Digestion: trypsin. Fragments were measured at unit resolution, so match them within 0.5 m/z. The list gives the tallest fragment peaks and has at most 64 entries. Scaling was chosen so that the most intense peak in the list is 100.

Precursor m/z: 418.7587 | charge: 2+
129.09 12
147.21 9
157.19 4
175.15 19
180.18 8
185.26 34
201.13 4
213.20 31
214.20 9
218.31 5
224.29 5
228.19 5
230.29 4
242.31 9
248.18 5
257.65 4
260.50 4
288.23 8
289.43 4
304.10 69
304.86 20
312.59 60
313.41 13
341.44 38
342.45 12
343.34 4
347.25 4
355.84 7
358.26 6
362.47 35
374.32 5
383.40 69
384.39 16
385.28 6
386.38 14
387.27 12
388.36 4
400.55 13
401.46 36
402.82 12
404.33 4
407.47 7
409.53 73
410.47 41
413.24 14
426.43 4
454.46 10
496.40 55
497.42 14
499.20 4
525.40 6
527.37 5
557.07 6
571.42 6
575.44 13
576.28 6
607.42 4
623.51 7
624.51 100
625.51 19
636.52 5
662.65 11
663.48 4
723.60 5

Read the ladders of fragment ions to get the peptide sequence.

Neutral precursor mass: 835.503 Da, from m/z 418.7587 at charge 2+.

y ions, from the C-terminus, starting at water plus a proton (19.018):
y1 175.15: +156.13 = R
y3 383.40: +208.25 = a gap that fits A + H (order open)
y4 496.40: +113.00 = L/I
y5 624.51: +128.11 = K/Q
y6 723.60: +99.09 = V
From: last y ion; to: whole peptide (MH+); difference: 112.91 = L/I

With a proton (1.007) as the starting point, the b ladder from the N-terminus reads:
b2 213.20: +212.19 = a gap that fits D + P, or L/I + V (order open)
b3 341.44: +128.24 = K/Q
b4 454.46: +113.02 = L/I
b5 525.40: +70.94 = A
b6 662.65: +137.25 = H
Spacing between the final b ion and MH+ minus water: 155.85 = R

The peptide comes out as LVQIAHR, calculated mass 835.503 Da. The masses do not tell L from I or K from Q, so that choice is not read from the ladders.

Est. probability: 99%
Fragment assignments:
ion	m/z
y1	175.15
y3	383.40
y4	496.40
y5	624.51
y6	723.60
y6²⁺	362.47
b2	213.20
b3	341.44
b4	454.46
b5	525.40
b6	662.65
y1-H2O	157.19
y5-NH3	607.42
a2	185.26
y2 or y5²⁺	312.59
parent-H2O²⁺	409.53
y3 isotope	384.39
y4 isotope	497.42
y5 isotope	625.51
b6 isotope	663.48